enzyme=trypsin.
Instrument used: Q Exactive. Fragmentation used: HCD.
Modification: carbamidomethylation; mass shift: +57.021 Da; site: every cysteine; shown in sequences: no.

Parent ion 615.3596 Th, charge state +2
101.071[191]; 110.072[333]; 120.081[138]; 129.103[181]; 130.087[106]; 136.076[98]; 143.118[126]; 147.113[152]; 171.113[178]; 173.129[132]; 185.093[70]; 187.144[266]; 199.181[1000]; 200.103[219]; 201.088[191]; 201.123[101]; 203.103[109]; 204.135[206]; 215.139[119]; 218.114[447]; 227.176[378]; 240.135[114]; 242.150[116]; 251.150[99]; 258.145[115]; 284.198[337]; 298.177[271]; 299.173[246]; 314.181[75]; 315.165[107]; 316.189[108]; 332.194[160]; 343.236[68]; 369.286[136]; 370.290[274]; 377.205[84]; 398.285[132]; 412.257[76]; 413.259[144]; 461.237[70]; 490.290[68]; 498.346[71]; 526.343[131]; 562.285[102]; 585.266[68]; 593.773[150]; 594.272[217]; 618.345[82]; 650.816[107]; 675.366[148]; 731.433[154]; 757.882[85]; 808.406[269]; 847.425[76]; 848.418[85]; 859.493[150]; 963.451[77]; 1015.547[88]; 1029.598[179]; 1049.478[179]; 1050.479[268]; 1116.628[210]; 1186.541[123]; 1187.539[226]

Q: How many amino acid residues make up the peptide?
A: A total of 11 residues.

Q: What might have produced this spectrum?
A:
1. ISGLQLQLTEK	99%

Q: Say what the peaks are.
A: imm(Q) 101.07, y1-H2O 129.10, y1-NH3 130.09, y1 147.11, a2 173.13, b2 201.12, b3-H2O 240.14, b3 258.15, y3 377.21, y4 490.29, y5 618.35, y6 731.43, y7 859.49, y9 1029.60, y10 1116.63
Likely co-fragmented peptide: LLTTILHSDGDLTEQGK, charge 3, m/z 614.33; its peaks: y2 204.14, b2 227.18, y3 332.19, y4 461.24, y5 562.29, y6 675.37, y10 1049.48, y11 1186.54